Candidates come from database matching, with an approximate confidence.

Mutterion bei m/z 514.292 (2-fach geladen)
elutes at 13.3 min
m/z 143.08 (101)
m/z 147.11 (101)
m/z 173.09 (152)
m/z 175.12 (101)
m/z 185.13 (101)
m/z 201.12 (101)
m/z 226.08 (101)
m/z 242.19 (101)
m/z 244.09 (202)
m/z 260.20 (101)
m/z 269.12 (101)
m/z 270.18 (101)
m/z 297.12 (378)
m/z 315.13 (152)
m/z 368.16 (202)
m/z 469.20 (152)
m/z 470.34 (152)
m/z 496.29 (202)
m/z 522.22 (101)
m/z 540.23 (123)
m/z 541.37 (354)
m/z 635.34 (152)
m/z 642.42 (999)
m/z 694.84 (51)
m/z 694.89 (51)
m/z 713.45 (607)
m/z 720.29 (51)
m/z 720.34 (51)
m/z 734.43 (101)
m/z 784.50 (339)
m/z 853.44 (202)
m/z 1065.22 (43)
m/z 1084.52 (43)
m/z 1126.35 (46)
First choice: ENAATAPLLK
ID confidence: high
Lower-ranked matches: nothing close
Mods: none; Calculated monoisotopic mass: 1026.5710 Da; Share of listed intensity explained: 70%; Cleavages seen: 7 of 9; Order not shown by the fragments: E1-N2, P7-L8
Interpreted peaks:
m/z 143.08 (101) [?]
m/z 147.11 (101) [y1]
m/z 173.09 (152) [int AT]
m/z 175.12 (101) [?]
m/z 185.13 (101) [?]
m/z 201.12 (101) [?]
m/z 226.08 (101) [?]
m/z 242.19 (101) [y2-H2O]
m/z 244.09 (202) [b2]
m/z 260.20 (101) [y2]
m/z 269.12 (101) [?]
m/z 270.18 (101) [?]
m/z 297.12 (378) [b3-H2O]
m/z 315.13 (152) [b3]
m/z 368.16 (202) [b4-H2O]
m/z 469.20 (152) [b5-H2O]
m/z 470.34 (152) [y4]
m/z 496.29 (202) [?]
m/z 522.22 (101) [?]
m/z 540.23 (123) [b6-H2O]
m/z 541.37 (354) [y5]
m/z 635.34 (152) [?]
m/z 642.42 (999) [y6]
m/z 694.84 (51) [?]
m/z 694.89 (51) [?]
m/z 713.45 (607) [y7]
m/z 720.29 (51) [?]
m/z 720.34 (51) [?]
m/z 734.43 (101) [?]
m/z 784.50 (339) [y8]
m/z 853.44 (202) [?]
m/z 1065.22 (43) [?]
m/z 1084.52 (43) [?]
m/z 1126.35 (46) [?]

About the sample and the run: Experimental condition: organism: Schwanniomyces etchellsii; strain: CECT 11406; material: yeast cells. Protease used: trypsin. The instrument used was TripleTOF 6600+.